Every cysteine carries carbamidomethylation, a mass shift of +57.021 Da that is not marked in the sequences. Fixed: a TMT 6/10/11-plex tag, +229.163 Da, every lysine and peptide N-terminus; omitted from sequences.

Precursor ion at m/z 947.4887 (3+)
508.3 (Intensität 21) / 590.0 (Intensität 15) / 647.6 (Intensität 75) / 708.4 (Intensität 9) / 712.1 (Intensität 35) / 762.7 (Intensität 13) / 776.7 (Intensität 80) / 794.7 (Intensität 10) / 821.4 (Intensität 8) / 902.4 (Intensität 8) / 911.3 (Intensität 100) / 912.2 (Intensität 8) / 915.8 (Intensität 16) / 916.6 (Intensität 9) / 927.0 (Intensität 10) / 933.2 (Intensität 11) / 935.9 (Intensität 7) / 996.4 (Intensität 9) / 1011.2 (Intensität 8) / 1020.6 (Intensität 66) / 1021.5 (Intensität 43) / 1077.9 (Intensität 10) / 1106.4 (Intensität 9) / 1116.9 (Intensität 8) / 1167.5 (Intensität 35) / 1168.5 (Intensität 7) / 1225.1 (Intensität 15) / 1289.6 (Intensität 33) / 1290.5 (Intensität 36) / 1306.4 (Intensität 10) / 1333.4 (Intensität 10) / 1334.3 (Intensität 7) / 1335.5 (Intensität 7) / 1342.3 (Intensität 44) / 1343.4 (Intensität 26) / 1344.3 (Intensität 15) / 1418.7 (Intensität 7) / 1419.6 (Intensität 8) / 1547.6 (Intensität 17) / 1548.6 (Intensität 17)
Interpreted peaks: b12^2 911.3, b9^2 776.7, b7^2 647.6, y9 1020.6, y9 iso1 1021.5, b8^2 or y17^3 712.1, y19^2 1167.5, y12 1289.6, b2 508.3, y14 iso1 1548.6, y14 1547.6, b6^2 590.0, y20^2 1225.1, b15^2 1077.9, b14^2 996.4, b4 708.4, b16^2 1106.4, b5 821.4, y18^2 1116.9, y13 1418.7
Candidate sequences:
1. YDTVLKDEEPGDGLYGWTAPR	very high
Molecular formula: C123[13C]8H196N28[15N]2O40
Precursor error: +0.3 ppm
Share of listed intensity explained: 70%
Bond coverage: 13 of 20
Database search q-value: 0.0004
Protein match: G patch domain-containing protein 1 (GPATCH1, Q9BRR8)
Location: 307-327
Protein's organism: Homo sapiens
Precursor neutral mass: 2839.444 Da
Order not fixed by the main ion series: P10-D12, G13-L14, W17-R21

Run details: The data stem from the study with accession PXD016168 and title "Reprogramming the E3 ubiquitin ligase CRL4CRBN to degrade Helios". Taxon: Homo sapiens. The peptides come from proteins digested with trypsin. Mass spectrometer Orbitrap Fusion Lumos, fragmentation CID. Low-resolution MS/MS; allow 0.5 m/z on fragment masses.